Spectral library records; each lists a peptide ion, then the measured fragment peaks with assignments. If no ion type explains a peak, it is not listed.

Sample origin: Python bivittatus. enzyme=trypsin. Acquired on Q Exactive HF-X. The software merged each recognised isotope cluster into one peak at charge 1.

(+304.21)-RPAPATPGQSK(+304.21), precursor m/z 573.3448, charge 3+
	283.140=4 <int(PGQ)>
	305.214=5 <whole tag>
	451.320=11 <y1>
	461.315=6 <b1>
	538.352=20 <y2>
	612.379=11 <b3-17>
	648.400=4 <y3-18>
	723.432=13 <y4>
	769.501=5 <a5>
	797.495=4 <b5>
	820.485=31 <y5>
	870.548=28 <a6>
	880.532=6 <b6-18>
	898.543=25 <b6>
	1052.615=7 <b8>
	1152.678=11 <a9>
	1180.674=12 <b9>
	1718.019=100 <prec>
Estimated probability: 0.99

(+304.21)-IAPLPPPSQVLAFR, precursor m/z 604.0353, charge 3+
	157.097=1 <int(PS-28)>
	167.118=3 <int(PP-28)>
	175.119=4 <y1>
	185.092=1 <int(PS)>
	195.113=3 <int(PP)>
	295.141=2 <int(PSQ-18)>
	305.160=1 <y2-17>
	305.214=4 <whole tag>
	313.153=3 <int(PSQ)>
	322.187=1 <y2>
	390.303=10 <a1>
	393.225=2 <y3>
	410.203=2 <int(PPSQ)>
	412.219=2 <int(PSQV)>
	418.298=24 <b1>
	459.263=4 <y8^2>
	461.340=1 <a2>
	489.335=60 <b2>
	506.309=4 <y4>
	509.271=2 <int(PPSQV)>
	586.388=13 <b3>
	622.355=1 <int(PPSQVL)>
	671.477=18 <a4>
	699.472=51 <b4>
	733.435=4 <y6>
	820.467=11 <y7>
	917.520=19 <y8>
	1014.573=100 <y9>
	1094.603=1 <y10-17>
Estimated probability: 0.99

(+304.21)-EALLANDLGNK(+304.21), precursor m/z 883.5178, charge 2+
	305.214=16 <whole tag>
	406.262=4 <a1>
	434.257=29 <b1>
	477.299=3 <a2>
	505.294=28 <b2>
	565.363=10 <y2>
	590.383=7 <a3>
	618.378=37 <b3>
	622.384=26 <y3>
	703.467=4 <a4>
	731.462=32 <b4>
	735.468=26 <y4>
	802.500=17 <b5>
	850.494=8 <y5>
	916.541=10 <b6>
	964.539=15 <y6>
	1031.569=29 <b7>
	1035.575=20 <y7>
	1144.654=10 <b8>
	1148.660=13 <y8>
	1201.675=5 <b9>
	1261.743=5 <y9>
	1315.718=4 <b10>
	1332.779=7 <y10>
	1766.031=100 <prec>
Estimated probability: 0.99

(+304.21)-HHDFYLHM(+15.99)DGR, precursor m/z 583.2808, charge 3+
	110.072=82 <imm. H>
	120.081=4 <imm. F>
	136.076=7 <imm. Y>
	175.119=6 <y1>
	215.114=3 <y2-17>
	232.140=52 <y2>
	251.150=3 <int(LH)>
	253.093=16 <int(HD)>
	305.215=6 <whole tag>
	316.134=4 <y5^2>
	347.167=6 <y3>
	400.161=4 <int(HDF)>
	414.278=18 <a1>
	430.204=14 <y4-64>
	442.273=52 <b1>
	494.203=5 <y4>
	551.337=11 <a2>
	567.263=41 <y5-64>
	579.332=15 <b2>
	631.262=11 <y5>
	676.348=6 <b3-18>
	680.348=23 <y6-64>
	694.359=100 <b3>
	744.345=7 <y6>
	813.432=23 <a4>
	841.427=42 <b4>
	843.411=20 <y7-64>
	907.409=5 <y7>
	976.495=19 <a5>
	990.479=22 <y8-64>
	1004.490=25 <b5>
	1105.505=20 <y9-64>
	1117.573=5 <b6>
	1242.564=15 <y10-64>
Estimated probability: 0.99

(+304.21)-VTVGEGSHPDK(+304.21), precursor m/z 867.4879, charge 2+
	305.214=6 <whole tag>
	376.288=6 <a1>
	404.283=16 <b1>
	451.320=17 <y1>
	505.331=9 <b2>
	566.347=3 <y2>
	576.404=2 <a3>
	586.388=2 <b3-18>
	604.399=7 <b3>
	661.420=2 <b4>
	663.400=44 <y3>
	782.448=2 <y4-18>
	790.463=7 <b5>
	800.458=4 <y4>
	847.485=3 <b6>
	887.493=2 <y5>
	906.521=2 <a7>
	916.512=2 <b7-18>
	934.516=9 <b7>
	944.512=8 <y6>
	1043.580=8 <a8>
	1053.565=5 <b8-18>
	1071.575=18 <b8>
	1130.576=10 <y8>
	1229.645=4 <y9>
	1283.655=10 <b10>
	1330.692=11 <y10>
	1733.967=100 <prec>
Estimated probability: 0.99